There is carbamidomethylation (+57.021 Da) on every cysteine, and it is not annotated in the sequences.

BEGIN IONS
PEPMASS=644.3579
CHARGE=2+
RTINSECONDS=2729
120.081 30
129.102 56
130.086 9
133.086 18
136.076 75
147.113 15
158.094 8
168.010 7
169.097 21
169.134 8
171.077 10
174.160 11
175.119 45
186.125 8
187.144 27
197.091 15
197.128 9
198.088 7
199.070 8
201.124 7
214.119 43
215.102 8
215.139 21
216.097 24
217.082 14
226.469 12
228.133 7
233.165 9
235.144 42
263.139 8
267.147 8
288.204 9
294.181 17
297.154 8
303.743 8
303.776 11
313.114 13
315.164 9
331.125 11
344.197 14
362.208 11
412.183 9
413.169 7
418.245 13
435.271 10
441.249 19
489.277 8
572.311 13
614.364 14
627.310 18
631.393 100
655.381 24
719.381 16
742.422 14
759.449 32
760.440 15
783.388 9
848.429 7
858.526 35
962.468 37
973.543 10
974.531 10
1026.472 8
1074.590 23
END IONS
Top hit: VNTDVQPVFIR (confidence 99%)
PTMs: none
Calculated monoisotopic mass: 1286.6983 Da
Precursor error: +2.3 ppm
Intensity explained: 42%
Bond coverage: 8 of 10
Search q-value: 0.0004
Organism: Drosophila melanogaster
Neutral mass: 1286.701 Da
Residues whose order the peaks leave open: V1-N2, P7-V8
Ions assigned: 175.119 (y1), 288.204 (y2), 435.271 (y3), 631.393 (y5), 759.449 (y6), 858.526 (y7), 973.543 (y8), 1074.590 (y9), 214.119 (b2), 315.164 (b3), 158.094 (y1-NH3), 418.245 (y3-NH3), 614.364 (y5-NH3), 742.422 (y6-NH3), 197.091 (b2-NH3), 297.154 (b3-H2O), 412.183 (b4-H2O), 413.169 (b4-NH3), 186.125 (a2), 313.114 (NTD-H2O internal), 331.125 (NTD internal), 344.197 (PVF internal), 120.081 (imm(F))

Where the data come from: The analysed material came from Drosophila melanogaster. Sample conditions: extract: affinity pull-down. Proteolysis was carried out with trypsin. Mass spectrometer: Q Exactive. Fragmentation method: HCD.